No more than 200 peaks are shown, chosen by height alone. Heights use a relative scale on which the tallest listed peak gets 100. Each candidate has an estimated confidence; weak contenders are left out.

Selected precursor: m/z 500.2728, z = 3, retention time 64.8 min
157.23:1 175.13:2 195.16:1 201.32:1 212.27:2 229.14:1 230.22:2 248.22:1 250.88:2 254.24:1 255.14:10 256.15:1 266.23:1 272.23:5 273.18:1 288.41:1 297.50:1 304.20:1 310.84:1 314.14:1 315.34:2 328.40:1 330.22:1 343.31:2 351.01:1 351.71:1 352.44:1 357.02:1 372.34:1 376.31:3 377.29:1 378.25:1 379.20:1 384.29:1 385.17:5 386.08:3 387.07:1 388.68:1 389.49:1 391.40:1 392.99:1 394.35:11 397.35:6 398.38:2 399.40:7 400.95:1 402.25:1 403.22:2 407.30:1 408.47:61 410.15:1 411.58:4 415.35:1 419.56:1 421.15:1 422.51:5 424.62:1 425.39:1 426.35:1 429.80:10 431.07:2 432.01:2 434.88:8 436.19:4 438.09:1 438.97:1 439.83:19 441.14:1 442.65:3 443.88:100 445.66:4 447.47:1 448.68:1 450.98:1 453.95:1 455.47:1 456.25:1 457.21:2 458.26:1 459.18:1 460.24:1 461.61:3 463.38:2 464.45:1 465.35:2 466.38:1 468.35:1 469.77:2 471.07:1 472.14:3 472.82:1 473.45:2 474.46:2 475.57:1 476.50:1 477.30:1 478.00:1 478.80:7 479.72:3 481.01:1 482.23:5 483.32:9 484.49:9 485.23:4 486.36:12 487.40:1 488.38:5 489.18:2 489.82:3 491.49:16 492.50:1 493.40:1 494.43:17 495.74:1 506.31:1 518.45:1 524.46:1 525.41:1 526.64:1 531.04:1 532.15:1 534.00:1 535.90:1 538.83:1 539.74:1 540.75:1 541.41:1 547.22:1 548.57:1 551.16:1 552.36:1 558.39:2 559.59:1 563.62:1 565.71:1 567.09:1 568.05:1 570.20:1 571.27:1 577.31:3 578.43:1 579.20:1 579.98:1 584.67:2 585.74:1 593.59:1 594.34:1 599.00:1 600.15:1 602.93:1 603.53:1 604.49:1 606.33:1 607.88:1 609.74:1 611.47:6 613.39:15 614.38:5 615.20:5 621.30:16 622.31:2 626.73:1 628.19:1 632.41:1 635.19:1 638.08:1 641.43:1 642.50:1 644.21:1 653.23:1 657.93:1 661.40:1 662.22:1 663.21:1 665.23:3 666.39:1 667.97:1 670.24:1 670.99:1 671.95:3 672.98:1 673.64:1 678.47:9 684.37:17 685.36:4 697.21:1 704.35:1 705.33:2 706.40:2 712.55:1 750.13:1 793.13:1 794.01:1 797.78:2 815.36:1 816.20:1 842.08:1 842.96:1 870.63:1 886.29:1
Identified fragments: 175.13: y(1), 255.14: y(2)-NH3, 272.23: y(2), 343.31: b(1), 408.47: b(5)^2, 439.83: y(8)^2, 443.88: b(6)^2, 483.32: y(4)-NH3, 491.49: b(7)-H2O^2, 494.43: p-H2O^3, 613.39: y(5), 621.30: b(3), 622.31: b(3) isotope, 678.47: b(4), 684.37: y(6), 685.36: y(6) isotope
Suggested sequence: (+229.16)-LYN(+0.98)GHALPMPR (firm, 98%)
PTMs: a TMT 6/10/11-plex tag on the N-terminus and deamidation on N3 | Calculated mass: 1497.7965 Da | Precursor error: +0.0 ppm | Cleavages seen: 7 of 10 | Taxon: Homo sapiens | Observed mass: 1497.797 Da | Order not fixed by the main ion series: Y2-N3, L7-M9

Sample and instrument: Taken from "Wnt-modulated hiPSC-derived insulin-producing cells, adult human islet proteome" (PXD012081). Sample: Homo sapiens. Recorded for this sample: run type: fraction series; material: hiPSC-derived pancreatic endocrine cells and adult pancreatic islets (mixed in TMT pool); extract: basic pH reversed-phase peptide fraction. The digest was prepared with trypsin. These are CID spectra acquired on Orbitrap Fusion. The fragment scans are low resolution (about ±0.5 m/z).